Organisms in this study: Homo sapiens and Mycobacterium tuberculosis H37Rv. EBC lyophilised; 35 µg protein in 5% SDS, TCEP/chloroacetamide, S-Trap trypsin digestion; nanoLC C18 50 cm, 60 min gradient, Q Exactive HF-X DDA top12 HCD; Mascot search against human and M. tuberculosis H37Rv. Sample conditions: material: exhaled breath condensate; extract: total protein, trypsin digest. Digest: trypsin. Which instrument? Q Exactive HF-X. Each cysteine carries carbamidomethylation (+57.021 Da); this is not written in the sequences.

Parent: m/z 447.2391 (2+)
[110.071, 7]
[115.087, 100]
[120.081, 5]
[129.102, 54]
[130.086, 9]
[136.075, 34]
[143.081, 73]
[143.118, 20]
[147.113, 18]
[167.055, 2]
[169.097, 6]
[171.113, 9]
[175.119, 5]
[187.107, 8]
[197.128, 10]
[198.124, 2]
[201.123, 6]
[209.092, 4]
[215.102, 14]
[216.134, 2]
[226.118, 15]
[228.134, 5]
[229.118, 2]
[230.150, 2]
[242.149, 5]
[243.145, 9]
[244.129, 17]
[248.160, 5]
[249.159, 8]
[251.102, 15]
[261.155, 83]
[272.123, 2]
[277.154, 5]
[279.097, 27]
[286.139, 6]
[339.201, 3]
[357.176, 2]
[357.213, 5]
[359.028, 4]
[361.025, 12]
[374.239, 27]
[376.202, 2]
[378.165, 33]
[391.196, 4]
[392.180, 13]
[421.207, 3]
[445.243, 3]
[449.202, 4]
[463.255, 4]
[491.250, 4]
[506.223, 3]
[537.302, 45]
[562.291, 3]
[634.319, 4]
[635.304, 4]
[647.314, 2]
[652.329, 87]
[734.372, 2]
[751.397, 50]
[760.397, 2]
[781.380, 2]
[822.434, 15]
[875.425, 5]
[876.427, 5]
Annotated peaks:
mz,ion
115.087,a2
129.102,y1-18
130.086,y1-17
136.075,imm. Y
143.081,b2
143.118,int. AV-28
147.113,y1
171.113,int. AV
187.107,int. VD-28
215.102,int. VD
228.134,int. IN
242.149,b3
243.145,y2-18
244.129,y2-17
249.159,int. YI-28
251.102,int. DY-28
261.155,y2
277.154,int. YI
279.097,int. DY
286.139,int. AVD
357.176,b4
357.213,y3-17
374.239,y3
376.202,y6(2+)
378.165,int. VDY
391.196,int. YIN
392.180,int. DYI
449.202,int. AVDY
491.250,int. VDYI
506.223,int. DYIN
537.302,y4
634.319,y5-18
635.304,y5-17
652.329,y5
734.372,y6-17
751.397,y6
822.434,y7
ID: AAVDYINK [firm]
Modifications: none; Calculated monoisotopic mass: 892.4654 Da; Matched intensity: 87%; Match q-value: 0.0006; Organism: Bos taurus; Measured neutral mass: 892.464 Da; Termini: one end was not made by the enzyme; Residues the ladder does not order: none